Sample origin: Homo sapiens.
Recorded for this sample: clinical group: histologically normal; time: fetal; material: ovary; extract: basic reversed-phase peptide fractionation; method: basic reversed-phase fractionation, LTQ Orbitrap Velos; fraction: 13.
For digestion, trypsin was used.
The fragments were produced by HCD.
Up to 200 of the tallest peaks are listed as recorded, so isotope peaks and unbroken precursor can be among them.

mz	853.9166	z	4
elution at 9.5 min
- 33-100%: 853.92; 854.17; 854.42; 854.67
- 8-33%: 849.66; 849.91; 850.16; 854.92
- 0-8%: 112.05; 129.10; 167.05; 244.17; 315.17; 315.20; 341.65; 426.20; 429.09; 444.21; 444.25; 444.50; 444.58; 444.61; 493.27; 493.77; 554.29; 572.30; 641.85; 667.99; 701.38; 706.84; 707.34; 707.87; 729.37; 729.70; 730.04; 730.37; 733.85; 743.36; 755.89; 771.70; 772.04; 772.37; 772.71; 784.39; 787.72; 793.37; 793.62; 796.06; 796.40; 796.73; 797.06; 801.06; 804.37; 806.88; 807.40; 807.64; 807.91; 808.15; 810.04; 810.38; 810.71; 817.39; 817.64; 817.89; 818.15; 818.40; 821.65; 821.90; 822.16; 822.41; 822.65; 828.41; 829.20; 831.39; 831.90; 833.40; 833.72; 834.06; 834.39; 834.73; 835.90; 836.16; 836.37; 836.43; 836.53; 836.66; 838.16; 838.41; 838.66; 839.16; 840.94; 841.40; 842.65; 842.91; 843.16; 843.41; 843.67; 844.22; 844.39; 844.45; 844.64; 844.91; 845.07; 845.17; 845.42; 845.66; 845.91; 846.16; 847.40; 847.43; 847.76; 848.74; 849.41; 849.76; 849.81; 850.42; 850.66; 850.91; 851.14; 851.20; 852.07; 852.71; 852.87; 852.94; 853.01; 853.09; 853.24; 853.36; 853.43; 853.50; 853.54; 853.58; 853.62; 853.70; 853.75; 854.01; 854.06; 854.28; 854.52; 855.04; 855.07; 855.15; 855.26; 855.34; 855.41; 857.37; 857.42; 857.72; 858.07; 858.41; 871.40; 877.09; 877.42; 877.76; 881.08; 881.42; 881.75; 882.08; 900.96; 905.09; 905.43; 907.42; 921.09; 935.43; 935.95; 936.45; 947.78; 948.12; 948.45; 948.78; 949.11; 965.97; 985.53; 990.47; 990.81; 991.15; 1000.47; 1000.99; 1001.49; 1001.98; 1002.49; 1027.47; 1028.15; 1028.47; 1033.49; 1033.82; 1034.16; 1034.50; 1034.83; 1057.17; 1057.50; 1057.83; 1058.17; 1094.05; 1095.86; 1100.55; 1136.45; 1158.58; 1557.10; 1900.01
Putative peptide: EGKEKPDQDAEGKAEEKEGEKDAAAAKEEAPK
Match confidence: 99%
Alternatives: none found
Mods: none; Molecular formula: C141H230N40O58; Theoretical neutral mass: 3411.6278 Da; Error: +2.8 ppm; Share of listed intensity explained: 85%; Bond coverage: 20 of 31; Organism: Homo sapiens; Precursor neutral mass: 3411.637 Da; Residues whose order the peaks leave open: P6-D7, Q8-D9, A10-E11, G12-K13, A14-E15, K17-E18, G19-K21, K27-E28, P31-K32
Matched peaks:
129.10 → y1-H2O
244.17 → y2
315.17 → b3
315.20 → y3
426.20 → b4-H2O
444.21 → b4
444.25 → y4
493.27 → y10²⁺
554.29 → b5-H2O
572.30 → b5
701.38 → y6
706.84 → b13²⁺
707.34 → b13²⁺ M+1
707.87 → y14²⁺
729.37 → y21³⁺
729.70 → y21³⁺ M+1
730.04 → y21³⁺ M+2
730.37 → y21³⁺ M+3
771.70 → b21³⁺
772.04 → b21³⁺ M+1
772.37 → b21³⁺ M+2
772.71 → b21³⁺ M+3
784.39 → b7
796.06 → y23³⁺
796.40 → y23³⁺ M+1
796.73 → y23³⁺ M+2
797.06 → y23³⁺ M+3
806.88 → b15²⁺
807.40 → y30⁴⁺
807.64 → y30⁴⁺ M+1
810.04 → b22³⁺
810.38 → b22³⁺ M+1
810.71 → b22³⁺ M+2
821.65 → y31⁴⁺
821.90 → y31⁴⁺ M+1
822.16 → y31⁴⁺ M+2
822.41 → y31⁴⁺ M+3
833.72 → b23³⁺
834.06 → b23³⁺ M+1
834.39 → b23³⁺ M+2
834.73 → b23³⁺ M+3
836.43 → y16²⁺
849.41 → p-H2O⁴⁺
849.66 → p-NH3⁴⁺
849.91 → p-NH3⁴⁺ M+1
850.16 → p-NH3⁴⁺ M+2
850.42 → p-NH3⁴⁺ M+3
853.92 → p⁴⁺
854.17 → p⁴⁺ M+1
854.42 → p⁴⁺ M+2
854.67 → p⁴⁺ M+3
871.40 → b16²⁺
877.09 → y25³⁺
877.42 → y25³⁺ M+1
877.76 → y25³⁺ M+2
881.08 → b25³⁺
881.42 → b25³⁺ M+1
881.75 → b25³⁺ M+2
882.08 → b25³⁺ M+3
900.96 → y17²⁺
947.78 → y27³⁺
948.12 → y27³⁺ M+1
948.45 → y27³⁺ M+2
948.78 → y27³⁺ M+3
985.53 → y10
990.47 → b28³⁺
990.81 → b28³⁺ M+1
991.15 → b28³⁺ M+2
1000.99 → y19²⁺
1001.49 → y19²⁺ M+1
1027.47 → b9
1028.47 → b9 M+1
1033.49 → b29³⁺
1033.82 → b29³⁺ M+1
1034.16 → b29³⁺ M+2
1034.50 → b29³⁺ M+3
1057.17 → b30³⁺
1057.50 → b30³⁺ M+1
1057.83 → b30³⁺ M+2
1058.17 → b30³⁺ M+3
1100.55 → y11